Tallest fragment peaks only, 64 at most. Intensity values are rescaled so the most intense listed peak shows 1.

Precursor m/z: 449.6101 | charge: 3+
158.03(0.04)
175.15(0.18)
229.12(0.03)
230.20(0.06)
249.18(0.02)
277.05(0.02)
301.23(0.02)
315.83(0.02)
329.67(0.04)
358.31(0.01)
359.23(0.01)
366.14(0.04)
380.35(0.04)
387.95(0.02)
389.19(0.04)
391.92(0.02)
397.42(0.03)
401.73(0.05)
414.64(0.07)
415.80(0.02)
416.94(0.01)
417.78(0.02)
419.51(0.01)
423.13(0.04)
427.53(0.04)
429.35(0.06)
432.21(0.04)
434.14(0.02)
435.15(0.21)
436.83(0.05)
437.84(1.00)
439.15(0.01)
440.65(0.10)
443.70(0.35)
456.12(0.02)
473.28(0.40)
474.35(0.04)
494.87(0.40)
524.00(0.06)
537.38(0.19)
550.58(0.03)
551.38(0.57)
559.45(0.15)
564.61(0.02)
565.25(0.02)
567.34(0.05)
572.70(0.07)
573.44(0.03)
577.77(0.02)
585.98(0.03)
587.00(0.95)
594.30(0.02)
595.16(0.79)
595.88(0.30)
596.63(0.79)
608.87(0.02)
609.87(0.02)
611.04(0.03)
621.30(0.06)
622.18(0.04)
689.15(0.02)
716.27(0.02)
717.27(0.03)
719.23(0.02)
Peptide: (+229.16)-AK(+229.16)TDNIAR
Estimated confidence: very strong, 99%
Competing matches: none
Modifications: a TMT 6/10/11-plex tag on the N-terminus and a TMT 6/10/11-plex tag on K2
Formula: C52[13C]8H105N15[15N]2O17
Calculated mass: 1345.8083 Da
Error: +0.1 ppm
Intensity explained: 50%
Cleavages seen: 5 of 7
Organism: Mus musculus
Precursor neutral mass: 1345.808 Da
Peak assignments: {"175.15": "y1", "437.84": "b4(2+)", "443.70": "parent-18(3+)", "473.28": "y4", "474.35": "y4 13C", "494.87": "b5(2+)", "524.00": "y7(2+)", "551.38": "b6(2+)", "587.00": "b7(2+)"}

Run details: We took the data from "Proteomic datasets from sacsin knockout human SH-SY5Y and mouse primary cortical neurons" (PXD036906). Species: Mus musculus. Cleaved with trypsin. The fragments were produced by CID. The fragment scans are low resolution (about ±0.5 m/z).